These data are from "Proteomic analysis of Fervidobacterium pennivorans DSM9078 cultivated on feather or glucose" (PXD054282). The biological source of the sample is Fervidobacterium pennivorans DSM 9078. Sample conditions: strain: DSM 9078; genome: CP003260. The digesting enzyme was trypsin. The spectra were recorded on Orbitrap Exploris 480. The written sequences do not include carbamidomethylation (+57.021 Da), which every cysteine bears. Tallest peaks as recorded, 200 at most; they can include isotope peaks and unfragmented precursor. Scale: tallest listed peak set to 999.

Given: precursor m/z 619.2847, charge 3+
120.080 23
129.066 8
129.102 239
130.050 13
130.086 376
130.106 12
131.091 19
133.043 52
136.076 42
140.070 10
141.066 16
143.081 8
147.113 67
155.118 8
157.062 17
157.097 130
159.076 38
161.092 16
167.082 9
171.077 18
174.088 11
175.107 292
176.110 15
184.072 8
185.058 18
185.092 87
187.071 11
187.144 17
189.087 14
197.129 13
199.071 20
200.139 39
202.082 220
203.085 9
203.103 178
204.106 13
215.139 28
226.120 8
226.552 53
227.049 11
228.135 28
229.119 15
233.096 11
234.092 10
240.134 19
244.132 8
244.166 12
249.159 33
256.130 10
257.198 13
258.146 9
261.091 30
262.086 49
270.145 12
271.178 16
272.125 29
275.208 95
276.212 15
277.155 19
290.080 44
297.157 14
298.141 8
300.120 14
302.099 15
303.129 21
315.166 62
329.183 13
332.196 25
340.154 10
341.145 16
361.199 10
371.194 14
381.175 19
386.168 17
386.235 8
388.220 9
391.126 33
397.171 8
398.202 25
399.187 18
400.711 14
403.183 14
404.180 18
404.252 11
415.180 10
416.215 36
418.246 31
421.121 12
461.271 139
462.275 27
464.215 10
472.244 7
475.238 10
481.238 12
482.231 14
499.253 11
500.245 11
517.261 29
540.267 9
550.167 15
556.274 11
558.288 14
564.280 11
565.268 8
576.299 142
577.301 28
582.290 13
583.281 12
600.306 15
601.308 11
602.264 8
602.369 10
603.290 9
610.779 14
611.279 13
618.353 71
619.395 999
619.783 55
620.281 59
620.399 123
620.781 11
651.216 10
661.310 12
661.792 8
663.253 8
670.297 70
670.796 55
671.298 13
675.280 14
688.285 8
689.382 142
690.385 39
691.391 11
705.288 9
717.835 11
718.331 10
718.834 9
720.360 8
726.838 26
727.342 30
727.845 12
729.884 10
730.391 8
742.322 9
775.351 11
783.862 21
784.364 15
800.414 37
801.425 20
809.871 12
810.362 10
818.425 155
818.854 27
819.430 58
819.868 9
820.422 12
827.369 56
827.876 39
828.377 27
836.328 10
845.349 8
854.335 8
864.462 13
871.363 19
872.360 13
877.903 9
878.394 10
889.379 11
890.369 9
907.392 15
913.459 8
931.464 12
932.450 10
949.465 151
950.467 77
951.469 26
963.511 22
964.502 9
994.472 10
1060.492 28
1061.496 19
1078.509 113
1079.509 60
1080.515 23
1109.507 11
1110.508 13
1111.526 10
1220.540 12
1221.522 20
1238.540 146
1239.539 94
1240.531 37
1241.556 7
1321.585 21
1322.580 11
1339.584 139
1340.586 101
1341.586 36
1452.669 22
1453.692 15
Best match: TTSNLTCEMEIDGEKK
Estimated confidence: 99%
PTMs: only the fixed ones
Formula: C74H126N20O31S2
Theoretical neutral mass: 1854.8339 Da
Backbone bonds with an ion: 15 of 15
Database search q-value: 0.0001
Assigned peaks: 147.113 [y1], 275.208 [y2], 404.252 [y3], 461.271 [y4], 576.299 [y5], 689.382 [y6], 818.425 [y7], 949.465 [y8], 475.238 [y8++], 1078.509 [y9], 1238.540 [y10], 1339.584 [y11], 670.297 [y11++], 1452.669 [y12], 726.838 [y12++], 783.862 [y13++], 827.369 [y14++], 877.903 [y15++], 203.103 [b2], 404.180 [b4], 517.261 [b5], 129.102 [y1-H2O], 130.086 [y1-NH3], 257.198 [y2-H2O], 558.288 [y5-H2O], 800.414 [y7-H2O], 400.711 [y7-H2O++], 931.464 [y8-H2O], 1060.492 [y9-H2O], 1221.522 [y10-NH3], 1321.585 [y11-H2O], 717.835 [y12-H2O++], 775.351 [y13-NH3++], 185.092 [b2-H2O], 272.125 [b3-H2O], 386.168 [b4-H2O], 499.253 [b5-H2O], 889.379 [b8-H2O], 175.107 [a2], 159.076 [GE-CO internal], 161.092 [TS-CO internal], 171.077 [TS-H2O internal], 174.088 [SN-CO internal], 184.072 [SN-H2O internal], 187.071 [GE internal], 187.144 [LT-CO internal], 189.087 [TS internal], 197.129 [LT-H2O internal], 200.139 [NL-CO internal], 202.082 [SN internal], 215.139 [LT internal], 228.135 [NL internal], 229.119 [ID internal], 233.096 [EM-CO internal], 234.092 [TC-CO internal], 240.134 [EK-H2O internal], 258.146 [EK internal], 261.091 [EM internal], 262.086 [TC internal], 290.080 [CE internal], 297.157 [SNL-H2O internal], 302.099 [DGE internal], 303.129 [TSN internal], 315.166 [SNL internal], 329.183 [NLT internal], 391.126 [TCE internal], 415.180 [EIDG internal], 416.215 [TSNL internal], 421.121 [CEM internal], 550.167 [CEME internal], 133.043 [immonium C(cam)], 130.106 [y1-H2O iso1], 131.091 [y1-NH3 iso1], 176.110 [a2 iso1], 203.085 [SN internal iso1], 204.106 [b2 iso1], 276.212 [y2 iso1], 462.275 [y4 iso1], 577.301 [y5 iso1], 670.796 [y11++ iso1], 671.298 [y11++ iso2], 690.385 [y6 iso1], 691.391 [y6 iso2], 718.331 [y12-H2O++ iso1], 718.834 [y12-H2O++ iso2], 727.342 [y12++ iso1], 727.845 [y12++ iso2], 784.364 [y13++ iso1], 819.430 [y7 iso1], 827.876 [y14++ iso1], 828.377 [y14++ iso2], 950.467 [y8 iso1], 951.469 [y8 iso2], 1061.496 [y9-H2O iso1], 1079.509 [y9 iso1], 1080.515 [y9 iso2], 1239.539 [y10 iso1], 1322.580 [y11-H2O iso1], 1340.586 [y11 iso1], 1341.586 [y11 iso2]